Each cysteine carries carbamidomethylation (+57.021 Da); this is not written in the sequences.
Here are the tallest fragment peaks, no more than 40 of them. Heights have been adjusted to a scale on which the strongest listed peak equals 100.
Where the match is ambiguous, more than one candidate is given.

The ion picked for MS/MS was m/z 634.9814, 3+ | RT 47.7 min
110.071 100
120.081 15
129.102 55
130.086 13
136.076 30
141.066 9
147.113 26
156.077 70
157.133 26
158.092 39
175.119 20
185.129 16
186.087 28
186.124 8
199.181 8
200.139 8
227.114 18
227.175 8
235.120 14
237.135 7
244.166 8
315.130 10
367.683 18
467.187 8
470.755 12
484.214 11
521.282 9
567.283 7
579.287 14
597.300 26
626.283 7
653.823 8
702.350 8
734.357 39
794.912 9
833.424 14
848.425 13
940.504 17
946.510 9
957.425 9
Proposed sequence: NAEGKDDVQLVHIQEAH - 0.99
Molecular formula: C80H127N25O29
Explained intensity: 59%
Backbone bonds with an ion: 10 of 16
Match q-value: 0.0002
Termini: one end was not made by the enzyme
Order not fixed by the main ion series: N1-A2, G4-K5, D6-Q9, Q14-E15
Fragment assignments: 110.07 -> Imm-H, 156.08 -> y1, 734.36 -> y6, 158.09 -> a2, 186.09 -> b2, 597.30 -> y5, 367.68 -> y6++, 227.11 -> y2, 579.29 -> y5-H2O, 833.42 -> y7, 484.21 -> y4, 315.13 -> b3, 794.91 -> y14++, 957.43 -> b9, 946.51 -> y8, 186.12 -> int. GK, 467.19 -> y4-NH3, 653.82 -> b12++, 702.35 -> y12++, 237.14 -> int. VH

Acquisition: The digestion used trypsin. Acquired on Orbitrap Exploris 480 with HCD.